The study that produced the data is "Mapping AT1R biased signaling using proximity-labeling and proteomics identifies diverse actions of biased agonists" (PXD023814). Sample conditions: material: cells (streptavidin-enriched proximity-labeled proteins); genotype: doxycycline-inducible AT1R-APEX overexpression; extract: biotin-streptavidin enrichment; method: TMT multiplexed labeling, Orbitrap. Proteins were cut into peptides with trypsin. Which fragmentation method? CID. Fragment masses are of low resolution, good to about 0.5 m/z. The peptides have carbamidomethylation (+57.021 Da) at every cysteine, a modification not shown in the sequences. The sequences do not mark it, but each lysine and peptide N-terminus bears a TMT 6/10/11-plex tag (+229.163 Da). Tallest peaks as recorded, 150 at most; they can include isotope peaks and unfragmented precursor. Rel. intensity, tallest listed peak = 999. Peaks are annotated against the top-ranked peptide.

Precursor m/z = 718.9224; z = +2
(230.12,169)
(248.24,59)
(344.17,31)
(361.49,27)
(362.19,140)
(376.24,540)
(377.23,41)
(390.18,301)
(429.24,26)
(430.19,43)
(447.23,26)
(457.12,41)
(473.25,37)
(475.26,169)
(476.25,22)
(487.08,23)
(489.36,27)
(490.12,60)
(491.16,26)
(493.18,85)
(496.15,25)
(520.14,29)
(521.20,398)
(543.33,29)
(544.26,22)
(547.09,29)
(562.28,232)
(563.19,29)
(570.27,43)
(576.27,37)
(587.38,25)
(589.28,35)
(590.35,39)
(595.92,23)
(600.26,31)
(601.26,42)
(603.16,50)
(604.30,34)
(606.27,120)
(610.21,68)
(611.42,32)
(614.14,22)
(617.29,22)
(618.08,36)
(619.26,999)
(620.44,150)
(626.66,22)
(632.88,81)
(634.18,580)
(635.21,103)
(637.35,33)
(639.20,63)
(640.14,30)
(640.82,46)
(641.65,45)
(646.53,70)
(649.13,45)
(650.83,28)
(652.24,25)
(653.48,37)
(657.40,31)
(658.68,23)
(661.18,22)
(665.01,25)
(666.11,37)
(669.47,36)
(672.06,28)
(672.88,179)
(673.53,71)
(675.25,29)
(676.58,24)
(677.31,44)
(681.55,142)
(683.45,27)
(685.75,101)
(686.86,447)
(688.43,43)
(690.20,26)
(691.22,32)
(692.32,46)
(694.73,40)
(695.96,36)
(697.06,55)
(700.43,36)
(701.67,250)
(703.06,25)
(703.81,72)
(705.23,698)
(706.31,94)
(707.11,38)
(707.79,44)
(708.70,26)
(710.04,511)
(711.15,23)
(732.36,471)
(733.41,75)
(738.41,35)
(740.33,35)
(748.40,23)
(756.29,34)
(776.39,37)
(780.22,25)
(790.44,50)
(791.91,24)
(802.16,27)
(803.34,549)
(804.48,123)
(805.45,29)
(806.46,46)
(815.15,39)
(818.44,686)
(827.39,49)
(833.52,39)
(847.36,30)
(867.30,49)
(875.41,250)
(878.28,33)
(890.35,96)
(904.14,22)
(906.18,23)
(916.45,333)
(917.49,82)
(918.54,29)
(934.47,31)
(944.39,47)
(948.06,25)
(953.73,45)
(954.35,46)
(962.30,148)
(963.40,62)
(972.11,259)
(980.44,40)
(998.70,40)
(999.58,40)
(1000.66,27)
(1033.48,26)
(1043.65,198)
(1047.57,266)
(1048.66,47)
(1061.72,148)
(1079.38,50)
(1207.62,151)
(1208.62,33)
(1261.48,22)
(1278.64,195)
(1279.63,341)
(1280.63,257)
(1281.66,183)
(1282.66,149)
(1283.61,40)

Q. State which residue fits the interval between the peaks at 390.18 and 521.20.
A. The gap amounts to 131.02; the matching residue is methionine (M) at residue mass 131.04.

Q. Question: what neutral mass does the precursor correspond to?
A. 1435.830 Da = 2 × (m/z − 1.00728).

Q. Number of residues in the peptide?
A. 9 residues.

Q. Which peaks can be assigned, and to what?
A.
- a1, 362.19
- y1, 376.24
- y1 isotope, 377.23
- b1, 390.18
- y2, 475.26
- y2 isotope, 476.25
- a2, 493.18
- b2, 521.20
- y3, 562.28
- y3 isotope, 563.19
- y4-H2O, 601.26
- a3, 606.27
- y4, 619.26
- y4 isotope, 620.44
- b3, 634.18
- b3 isotope, 635.21
- b4, 705.23
- b4 isotope, 706.31
- precursor-H2O++, 710.04
- y5, 732.36
- y5 isotope, 733.41
- y6, 803.34
- y6 isotope, 804.48
- b5, 818.44
- b6, 875.41
- y7, 916.45
- y7 isotope, 917.49
- b7-H2O, 944.39
- b7, 962.30
- b7 isotope, 963.40
- y8, 1047.57
- y8 isotope, 1048.66

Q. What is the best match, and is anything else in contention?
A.
1. CMLALGSVK (very high, 99%)

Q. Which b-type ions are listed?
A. b1, b2, b3, b4, b5, b6 and b7.

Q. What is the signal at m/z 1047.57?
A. mz=1047.57; ion=y8; description=the last 8 residues (MLALGSVK), charge 1+

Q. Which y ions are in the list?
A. y1, y2, y3, y4, y5, y6, y7 and y8.